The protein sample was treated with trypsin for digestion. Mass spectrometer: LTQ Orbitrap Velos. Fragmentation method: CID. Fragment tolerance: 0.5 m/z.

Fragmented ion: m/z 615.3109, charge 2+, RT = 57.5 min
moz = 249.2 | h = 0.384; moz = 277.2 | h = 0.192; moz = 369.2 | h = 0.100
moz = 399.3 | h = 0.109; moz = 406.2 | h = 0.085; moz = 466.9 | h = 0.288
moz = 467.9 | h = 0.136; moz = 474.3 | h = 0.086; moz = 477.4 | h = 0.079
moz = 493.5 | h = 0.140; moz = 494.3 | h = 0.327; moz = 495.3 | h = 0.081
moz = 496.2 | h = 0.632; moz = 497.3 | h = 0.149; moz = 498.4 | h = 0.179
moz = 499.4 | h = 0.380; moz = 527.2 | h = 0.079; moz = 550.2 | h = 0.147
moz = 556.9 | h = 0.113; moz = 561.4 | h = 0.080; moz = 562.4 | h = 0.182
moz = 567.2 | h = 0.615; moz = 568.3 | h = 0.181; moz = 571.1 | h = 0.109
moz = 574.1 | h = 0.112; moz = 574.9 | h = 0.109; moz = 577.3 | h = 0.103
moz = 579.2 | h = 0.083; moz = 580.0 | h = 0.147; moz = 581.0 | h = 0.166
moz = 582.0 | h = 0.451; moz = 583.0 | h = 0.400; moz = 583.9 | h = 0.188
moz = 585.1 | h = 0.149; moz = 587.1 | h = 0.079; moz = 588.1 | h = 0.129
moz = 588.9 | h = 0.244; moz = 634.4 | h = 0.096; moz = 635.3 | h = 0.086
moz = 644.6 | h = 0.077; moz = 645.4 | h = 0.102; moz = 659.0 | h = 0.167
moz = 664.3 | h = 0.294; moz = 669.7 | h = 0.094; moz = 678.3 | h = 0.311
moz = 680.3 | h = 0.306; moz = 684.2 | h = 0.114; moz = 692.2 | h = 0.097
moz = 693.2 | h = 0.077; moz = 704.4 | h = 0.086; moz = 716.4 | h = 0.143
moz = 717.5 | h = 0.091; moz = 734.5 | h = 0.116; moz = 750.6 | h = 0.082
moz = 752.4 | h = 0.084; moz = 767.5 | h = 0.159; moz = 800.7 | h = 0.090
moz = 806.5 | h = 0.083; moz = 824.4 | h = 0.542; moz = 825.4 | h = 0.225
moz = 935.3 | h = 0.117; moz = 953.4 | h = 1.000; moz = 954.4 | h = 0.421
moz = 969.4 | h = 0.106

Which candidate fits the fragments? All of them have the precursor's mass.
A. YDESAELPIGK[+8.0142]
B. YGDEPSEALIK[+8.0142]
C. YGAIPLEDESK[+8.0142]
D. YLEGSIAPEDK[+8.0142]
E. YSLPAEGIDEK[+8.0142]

D.

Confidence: 0.99
Labelled peaks: 249.2 a2 | 277.2 b2 | 406.2 b3 | 477.4 y9^2+ | 496.2 y4 | 497.3 y4 M+1 | 550.2 b5 | 567.2 y5 | 568.3 y5 M+1 | 645.4 b6-18 | 680.3 y6 | 716.4 b7-18 | 734.5 b7 | 767.5 y7 | 824.4 y8 | 825.4 y8 M+1 | 953.4 y9 | 954.4 y9 M+1